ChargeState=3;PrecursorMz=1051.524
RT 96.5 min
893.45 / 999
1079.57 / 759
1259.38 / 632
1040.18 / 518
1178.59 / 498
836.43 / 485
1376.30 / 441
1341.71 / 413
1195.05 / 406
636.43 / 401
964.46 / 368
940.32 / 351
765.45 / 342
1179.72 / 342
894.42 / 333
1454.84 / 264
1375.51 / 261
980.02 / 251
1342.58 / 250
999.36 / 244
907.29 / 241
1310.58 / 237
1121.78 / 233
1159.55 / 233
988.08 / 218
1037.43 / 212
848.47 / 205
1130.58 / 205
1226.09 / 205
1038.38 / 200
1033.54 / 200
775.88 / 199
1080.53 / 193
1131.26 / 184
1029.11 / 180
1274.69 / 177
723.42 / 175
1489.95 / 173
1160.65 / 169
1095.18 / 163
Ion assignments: y5 636.43 | y6 +E 765.45 | y7 +A 836.43 | y8 +G 893.45 | y9 +A 964.46 | y10 +D 1079.57 | y11 +V 1178.59 | y12 +Y 1341.71 | y13 +L 1454.84 | y17^2 940.32 | b7 848.47 | b11 1274.69 | b17^2 988.08 | b18^2 +V 1037.43 | b19^2 +D 1095.18 | b20^2 +A 1130.58 | b21^2 +G 1159.55 | b22^2 +A 1195.05 | b23^2 +E 1259.38 | b25^2 +TM 1375.51 | b27^2 +TQ 1489.95 | b20-H2O^2 1121.78 | y8 isotope 894.42 | y10 isotope 1080.53 | y11 isotope 1179.72 | y12 isotope 1342.58
Sequences that fit: {"QGEEFEQKIGQPTLLLYVDAGAETMTQR": "90%"}
Mods: none
Matched intensity: 73%
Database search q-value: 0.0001
Observed mass: 3151.550 Da

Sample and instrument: Digestion was done with trypsin. Low-resolution MS/MS; allow 0.5 m/z on fragment masses.